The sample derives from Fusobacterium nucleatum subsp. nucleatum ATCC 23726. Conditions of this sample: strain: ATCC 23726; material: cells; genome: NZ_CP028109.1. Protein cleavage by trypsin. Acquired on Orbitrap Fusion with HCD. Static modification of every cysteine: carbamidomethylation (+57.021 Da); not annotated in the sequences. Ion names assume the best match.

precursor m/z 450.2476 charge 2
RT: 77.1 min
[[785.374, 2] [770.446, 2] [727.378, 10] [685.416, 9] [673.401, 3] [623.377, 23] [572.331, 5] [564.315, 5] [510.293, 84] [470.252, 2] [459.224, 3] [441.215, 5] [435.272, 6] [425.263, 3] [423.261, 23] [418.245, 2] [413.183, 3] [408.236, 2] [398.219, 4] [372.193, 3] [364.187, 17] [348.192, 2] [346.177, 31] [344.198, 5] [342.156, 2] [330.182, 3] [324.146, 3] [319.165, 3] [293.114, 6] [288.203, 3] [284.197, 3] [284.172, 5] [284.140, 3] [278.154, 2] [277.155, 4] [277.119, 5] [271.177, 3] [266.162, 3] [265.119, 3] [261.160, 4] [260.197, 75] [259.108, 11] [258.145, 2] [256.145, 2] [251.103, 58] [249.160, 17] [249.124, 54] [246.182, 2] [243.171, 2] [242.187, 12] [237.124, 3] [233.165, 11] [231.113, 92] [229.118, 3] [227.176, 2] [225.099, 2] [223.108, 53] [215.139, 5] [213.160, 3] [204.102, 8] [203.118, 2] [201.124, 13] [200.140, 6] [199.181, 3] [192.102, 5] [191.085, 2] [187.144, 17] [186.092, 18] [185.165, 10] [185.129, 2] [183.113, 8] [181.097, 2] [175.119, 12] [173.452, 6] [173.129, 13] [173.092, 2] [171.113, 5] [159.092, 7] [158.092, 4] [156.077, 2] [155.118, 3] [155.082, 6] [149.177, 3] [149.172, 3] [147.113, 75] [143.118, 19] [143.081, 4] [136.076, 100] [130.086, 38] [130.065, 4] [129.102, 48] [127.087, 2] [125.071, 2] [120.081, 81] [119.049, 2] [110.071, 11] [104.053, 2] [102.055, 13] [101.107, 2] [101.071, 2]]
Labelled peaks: 147.113 is y1; 260.197 is y2; 423.261 is y3; 510.293 is y4; 623.377 is y5; 770.446 is y6; 277.119 is b2; 129.102 is y1-H2O; 130.086 is y1-NH3; 242.187 is y2-H2O; 243.171 is y2-NH3; 259.108 is b2-H2O; 372.193 is b3-H2O; 459.224 is b4-H2O; 102.055 is a1; 249.124 is a2; 173.129 is int IS-CO; 183.113 is int IS-H2O; 201.124 is int IS; 223.108 is int SY-CO; 233.165 is int FI-CO; 249.160 is int YL-CO; 251.103 is int SY; 261.160 is int FI; 277.155 is int YL; 330.182 is int FIS-H2O; 346.177 is int ISY-H2O; 348.192 is int FIS; 364.187 is int ISY; 101.107 is immonium K; 120.081 is immonium F; 136.076 is immonium Y
Top hit: EFISYLK
Estimated confidence: very high
Theoretical neutral mass: 898.4800 Da
Precursor error: +0.7 ppm
Cleavages seen: 6 of 6
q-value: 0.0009
Species: Fusobacterium nucleatum
Observed mass: 898.481 Da
Order not fixed by the main ion series: none